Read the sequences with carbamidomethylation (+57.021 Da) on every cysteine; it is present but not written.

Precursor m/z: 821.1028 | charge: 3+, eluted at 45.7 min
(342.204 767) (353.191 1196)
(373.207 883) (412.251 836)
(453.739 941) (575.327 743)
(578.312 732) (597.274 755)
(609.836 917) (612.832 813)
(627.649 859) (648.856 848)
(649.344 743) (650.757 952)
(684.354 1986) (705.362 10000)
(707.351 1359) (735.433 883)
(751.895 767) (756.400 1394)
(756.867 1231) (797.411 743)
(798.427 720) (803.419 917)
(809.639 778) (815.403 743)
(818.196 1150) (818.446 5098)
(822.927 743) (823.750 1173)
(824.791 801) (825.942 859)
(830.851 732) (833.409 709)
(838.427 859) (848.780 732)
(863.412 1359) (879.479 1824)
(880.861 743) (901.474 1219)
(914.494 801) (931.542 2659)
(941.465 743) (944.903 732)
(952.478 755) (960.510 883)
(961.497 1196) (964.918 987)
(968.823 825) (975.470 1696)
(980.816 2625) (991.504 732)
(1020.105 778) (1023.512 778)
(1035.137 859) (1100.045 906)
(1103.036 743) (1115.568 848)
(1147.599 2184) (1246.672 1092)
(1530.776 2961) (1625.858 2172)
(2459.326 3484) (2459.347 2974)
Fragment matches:
y6+	705.362
y6++	353.191
y7+ +L	818.446
y8+ +L	931.542
y10+ +SE	1147.599
y11+ +V	1246.672
b8+	960.510
b14+	1530.776
y8-NH3+	914.494
b12-H2O++	648.856
b12-NH3++	649.344
b15-H2O+	1625.858
Possible sequences:
* AKEELLEFPGTVSELLPNATFR [90%]
PTMs: none; Formula: C112H177N27O35; Monoisotopic mass: 2460.2900 Da; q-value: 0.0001; Organism: Caulobacter vibrioides; Residues the ladder does not order: A1-F8, P9-T11, S13-E14, P17-R22

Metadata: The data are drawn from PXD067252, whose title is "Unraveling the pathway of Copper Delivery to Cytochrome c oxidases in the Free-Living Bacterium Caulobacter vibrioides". In terms of species, the sample is from Caulobacter vibrioides NA1000. Sample conditions: strain: NA1000; material: whole cells. The digesting enzyme was trypsin. MS instrument: timsTOF Pro.